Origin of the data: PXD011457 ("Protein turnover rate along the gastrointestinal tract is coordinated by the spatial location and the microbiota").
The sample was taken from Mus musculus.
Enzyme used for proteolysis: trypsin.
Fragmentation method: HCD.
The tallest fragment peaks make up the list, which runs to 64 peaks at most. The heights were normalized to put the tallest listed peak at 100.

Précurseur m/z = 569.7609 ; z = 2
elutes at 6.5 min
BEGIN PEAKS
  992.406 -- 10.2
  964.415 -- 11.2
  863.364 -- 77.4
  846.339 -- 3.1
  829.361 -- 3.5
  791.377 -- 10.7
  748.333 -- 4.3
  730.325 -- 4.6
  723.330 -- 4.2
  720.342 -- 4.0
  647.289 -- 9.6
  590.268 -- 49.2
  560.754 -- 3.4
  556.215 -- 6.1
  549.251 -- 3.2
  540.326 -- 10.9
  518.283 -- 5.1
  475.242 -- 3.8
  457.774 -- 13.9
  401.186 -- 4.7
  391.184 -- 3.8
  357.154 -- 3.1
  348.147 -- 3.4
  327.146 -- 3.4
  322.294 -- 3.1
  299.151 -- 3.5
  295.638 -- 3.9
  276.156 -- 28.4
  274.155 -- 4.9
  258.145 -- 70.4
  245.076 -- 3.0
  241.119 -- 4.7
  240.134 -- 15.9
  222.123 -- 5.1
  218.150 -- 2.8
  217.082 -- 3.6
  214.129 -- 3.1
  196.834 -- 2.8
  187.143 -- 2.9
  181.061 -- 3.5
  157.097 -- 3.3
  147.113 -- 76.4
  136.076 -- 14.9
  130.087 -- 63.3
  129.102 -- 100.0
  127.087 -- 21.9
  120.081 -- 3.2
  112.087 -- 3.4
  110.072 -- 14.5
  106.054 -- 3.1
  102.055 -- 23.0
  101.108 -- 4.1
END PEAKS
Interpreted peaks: 147.113 y1, 276.156 y2, 391.184 y3, 549.251 y5, 214.129 b1, 475.242 b3, 590.268 b4, 295.638 b4^2+, 647.289 b5, 748.333 b6, 863.364 b7, 992.406 b8, 129.102 y1-H2O, 130.087 y1-NH3, 258.145 y2-H2O, 730.325 b6-H2O, 846.339 b7-NH3, 720.342 a6, 964.415 a8, 560.754 parent-H2O^2+, 217.082 int. TD, 245.076 int. DE, 101.108 K immonium, 102.055 E immonium, 112.087 R-NH3 immonium, 120.081 F immonium
Ranking:
1. [Carbamidomethyl]-RFNDGTDEK (85%)
Mass error: +1.9 ppm | Intensity explained: 77% | Bond coverage: 7 of 8 | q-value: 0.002 | Taxon: Mus musculus | Order not shown by the fragments: F2-N3